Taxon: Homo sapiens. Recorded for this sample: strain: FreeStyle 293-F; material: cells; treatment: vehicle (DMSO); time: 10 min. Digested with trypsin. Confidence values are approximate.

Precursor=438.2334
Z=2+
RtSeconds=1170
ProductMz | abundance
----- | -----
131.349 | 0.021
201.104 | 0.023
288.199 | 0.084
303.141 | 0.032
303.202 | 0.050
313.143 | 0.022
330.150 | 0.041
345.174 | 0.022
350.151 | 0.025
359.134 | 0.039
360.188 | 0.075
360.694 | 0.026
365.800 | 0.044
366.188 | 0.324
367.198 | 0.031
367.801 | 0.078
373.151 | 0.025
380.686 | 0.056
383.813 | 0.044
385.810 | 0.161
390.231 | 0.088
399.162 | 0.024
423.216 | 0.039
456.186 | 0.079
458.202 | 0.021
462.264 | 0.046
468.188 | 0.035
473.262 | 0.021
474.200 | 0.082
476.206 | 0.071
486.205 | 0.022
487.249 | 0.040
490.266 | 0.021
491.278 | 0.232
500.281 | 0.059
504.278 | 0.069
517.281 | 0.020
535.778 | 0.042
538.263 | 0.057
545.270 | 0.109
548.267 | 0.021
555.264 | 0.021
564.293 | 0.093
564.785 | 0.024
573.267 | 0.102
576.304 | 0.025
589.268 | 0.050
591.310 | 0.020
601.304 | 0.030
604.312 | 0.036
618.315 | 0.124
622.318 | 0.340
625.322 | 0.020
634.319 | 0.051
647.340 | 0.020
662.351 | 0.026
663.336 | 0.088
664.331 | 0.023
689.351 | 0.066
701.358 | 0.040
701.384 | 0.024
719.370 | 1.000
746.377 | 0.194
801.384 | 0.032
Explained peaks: 303.202 -> y3, 390.231 -> y4, 491.278 -> y5, 622.318 -> y6, 719.370 -> y7, 360.188 -> y7++, 573.267 -> b5, 604.312 -> y6-H2O, 701.358 -> y7-H2O, 545.270 -> a5, 345.174 -> internal TSGV, 474.200 -> internal PMTSG
Rank 1: [Carbamidomethyl]-VPMTSGVK
P(correct): 90%
Mods: carbamidomethylation on the N-terminus | Calculated monoisotopic mass: 874.4582 Da | Precursor mass error: -6.8 ppm | Explained intensity: 45% | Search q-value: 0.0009 | Organism: Homo sapiens | Measured neutral mass: 874.452 Da | Order not fixed by the main ion series: G6-K8